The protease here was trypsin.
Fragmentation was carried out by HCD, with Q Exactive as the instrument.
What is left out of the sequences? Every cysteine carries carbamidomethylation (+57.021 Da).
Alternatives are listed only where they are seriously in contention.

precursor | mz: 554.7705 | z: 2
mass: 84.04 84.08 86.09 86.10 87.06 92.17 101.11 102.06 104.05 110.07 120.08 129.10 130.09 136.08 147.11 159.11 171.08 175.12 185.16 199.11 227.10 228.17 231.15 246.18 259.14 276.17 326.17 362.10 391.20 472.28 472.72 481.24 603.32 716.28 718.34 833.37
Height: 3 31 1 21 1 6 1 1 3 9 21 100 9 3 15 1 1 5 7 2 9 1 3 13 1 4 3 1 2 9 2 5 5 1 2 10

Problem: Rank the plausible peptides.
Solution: FKDDMPEVK, very strong

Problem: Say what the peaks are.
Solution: 147.11: y1, 246.18: y2, 472.28: y4, 603.32: y5, 718.34: y6, 833.37: y7, 481.24: y8++, 276.17: b2, 391.20: b3, 129.10: y1-H2O, 130.09: y1-NH3, 228.17: y2-H2O, 472.72: y8-NH3++, 259.14: b2-NH3, 326.17: int. PEV, 362.10: int. DDM, 84.04: immonium E-H2O, 84.08: immonium K-NH3, 101.11: immonium K, 102.06: immonium E, 104.05: immonium M, 120.08: immonium F

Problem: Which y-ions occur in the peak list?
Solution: y1, y2, y4, y5, y6, y7 and y8.